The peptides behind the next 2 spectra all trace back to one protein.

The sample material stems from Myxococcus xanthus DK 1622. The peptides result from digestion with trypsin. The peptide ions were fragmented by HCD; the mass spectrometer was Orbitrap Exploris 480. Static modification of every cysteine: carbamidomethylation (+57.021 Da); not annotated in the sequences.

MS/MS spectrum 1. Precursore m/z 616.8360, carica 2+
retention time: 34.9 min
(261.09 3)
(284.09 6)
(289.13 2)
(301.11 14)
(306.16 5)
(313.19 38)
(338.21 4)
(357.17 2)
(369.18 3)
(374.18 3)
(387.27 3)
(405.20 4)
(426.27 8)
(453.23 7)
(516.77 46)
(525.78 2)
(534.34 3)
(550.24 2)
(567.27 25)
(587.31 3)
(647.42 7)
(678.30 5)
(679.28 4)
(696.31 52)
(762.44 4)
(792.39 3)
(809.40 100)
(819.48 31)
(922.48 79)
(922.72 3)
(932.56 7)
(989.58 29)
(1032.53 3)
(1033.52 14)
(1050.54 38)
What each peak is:
y7: 819.48
y9: 989.58
b3: 301.11
y8: 932.56
y5: 647.42
b3-NH3: 284.09
y6: 762.44
y3: 387.27
y4: 534.34
Best candidate: DQGLGDLFVIR
Posterior probability: 0.99

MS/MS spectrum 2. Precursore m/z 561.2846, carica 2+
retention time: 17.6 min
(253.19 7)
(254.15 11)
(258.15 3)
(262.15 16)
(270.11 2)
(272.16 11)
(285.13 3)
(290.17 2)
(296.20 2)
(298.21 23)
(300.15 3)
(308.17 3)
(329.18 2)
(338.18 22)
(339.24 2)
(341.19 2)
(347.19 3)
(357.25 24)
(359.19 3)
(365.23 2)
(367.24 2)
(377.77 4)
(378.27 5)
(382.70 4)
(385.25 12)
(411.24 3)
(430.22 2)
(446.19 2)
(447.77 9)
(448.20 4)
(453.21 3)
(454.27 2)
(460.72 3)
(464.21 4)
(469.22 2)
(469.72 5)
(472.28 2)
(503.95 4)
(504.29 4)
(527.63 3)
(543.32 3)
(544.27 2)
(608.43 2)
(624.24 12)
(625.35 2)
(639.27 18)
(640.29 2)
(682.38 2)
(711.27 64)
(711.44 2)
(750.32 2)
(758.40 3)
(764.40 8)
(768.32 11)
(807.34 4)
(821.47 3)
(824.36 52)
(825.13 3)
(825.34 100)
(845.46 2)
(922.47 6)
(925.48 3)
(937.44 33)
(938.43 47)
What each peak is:
y6: 711.27
y7: 824.36
y8: 937.44
b3: 298.21
y2: 262.15
y5: 624.24
y4: 464.21
y8²⁺: 469.22
Best candidate: AIILSCSDSR
Posterior probability: 0.99

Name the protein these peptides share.
Carbonic anhydrase (MXAN_0617, Q1DEN8).

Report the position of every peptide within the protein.
AIILSCSDSR (52-61), DQGLGDLFVIR (69-79).

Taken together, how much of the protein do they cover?
Residues covered: 21; residues in the protein: 213; coverage: 10%.